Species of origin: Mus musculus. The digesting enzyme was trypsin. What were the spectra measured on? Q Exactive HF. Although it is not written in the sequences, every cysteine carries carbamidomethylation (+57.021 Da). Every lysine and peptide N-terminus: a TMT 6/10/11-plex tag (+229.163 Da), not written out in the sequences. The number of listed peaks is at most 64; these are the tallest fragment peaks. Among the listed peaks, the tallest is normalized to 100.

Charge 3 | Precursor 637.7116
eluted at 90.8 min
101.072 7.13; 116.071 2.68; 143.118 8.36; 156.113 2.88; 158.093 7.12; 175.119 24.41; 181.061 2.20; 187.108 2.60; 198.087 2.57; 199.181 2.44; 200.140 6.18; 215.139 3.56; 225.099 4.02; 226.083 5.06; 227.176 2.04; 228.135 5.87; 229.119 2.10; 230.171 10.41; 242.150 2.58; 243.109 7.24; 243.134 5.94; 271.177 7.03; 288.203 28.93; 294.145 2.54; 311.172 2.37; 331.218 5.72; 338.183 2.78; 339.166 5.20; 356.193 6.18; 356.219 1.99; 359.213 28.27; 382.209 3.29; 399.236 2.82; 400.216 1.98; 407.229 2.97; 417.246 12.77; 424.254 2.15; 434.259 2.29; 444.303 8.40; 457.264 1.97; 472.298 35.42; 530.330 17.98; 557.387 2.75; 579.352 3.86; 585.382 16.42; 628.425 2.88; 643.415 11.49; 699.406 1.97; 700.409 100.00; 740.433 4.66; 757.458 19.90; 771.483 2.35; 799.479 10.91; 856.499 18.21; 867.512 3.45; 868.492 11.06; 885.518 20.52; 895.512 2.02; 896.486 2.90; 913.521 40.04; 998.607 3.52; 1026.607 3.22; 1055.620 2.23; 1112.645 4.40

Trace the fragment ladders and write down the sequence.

Given a precursor m/z of 637.7116 and a charge of 3+, the neutral mass equals 1910.113 Da.

y series read C-terminus first; origin at water plus a proton (19.018):
y1 175.119: +156.101 = R
y2 288.203: +113.084 = L/I
y3 417.246: +129.043 = E
y4 530.330: +113.084 = L/I
y5 643.415: +113.085 = L/I
y6 757.458: +114.043 = N
y7 885.518: +128.060 = Q
y8 998.607: +113.089 = L/I
y9 1055.620: +57.013 = G
y10 1112.645: +57.025 = G
Beyond the last y ion, up to the whole peptide (MH+): 798.48 = a gap (residues unknown)

b ladder, starting at 1.007 for a proton, read from the N-terminus:
b1 359.213: +358.206 = E with the terminal +229.16
b2 472.298: +113.085 = L/I
b3 585.382: +113.084 = L/I
b4 700.409: +115.027 = D
b5 799.479: +99.070 = V
b6 856.499: +57.020 = G
b7 913.521: +57.022 = G
b8 1026.607: +113.086 = L/I

EIIDVGGIQNLIELR, calculated mass 1910.104 Da, is the peptide that was matched. These steps cannot tell L from I.

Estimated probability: 99%
Matched peaks:
ion	m/z
y1	175.119
y2	288.203
y3	417.246
y4	530.330
y5	643.415
y6	757.458
y7	885.518
y8	998.607
y9	1055.620
y10	1112.645
b1	359.213
b2	472.298
b3	585.382
b4	700.409
b5	799.479
b6	856.499
b7	913.521
b8	1026.607
y1-NH3	158.093
y2-NH3	271.177
y3-H2O	399.236
y3-NH3	400.216
y6-NH3	740.433
y7-H2O	867.512
y7-NH3	868.492
y7-H2O++	434.259
b7-H2O	895.512
a1	331.218
a2	444.303
a3	557.387
a5	771.483
internal II-CO	199.181
internal NL-CO	200.140
internal IE-CO	215.139
internal II	227.176
internal NL	228.135
internal ID	229.119
internal IQ	242.150
internal QN	243.109
internal IE	243.134
internal IQN	356.193
internal LIE	356.219
immonium Q	101.072
cleaved tag	230.171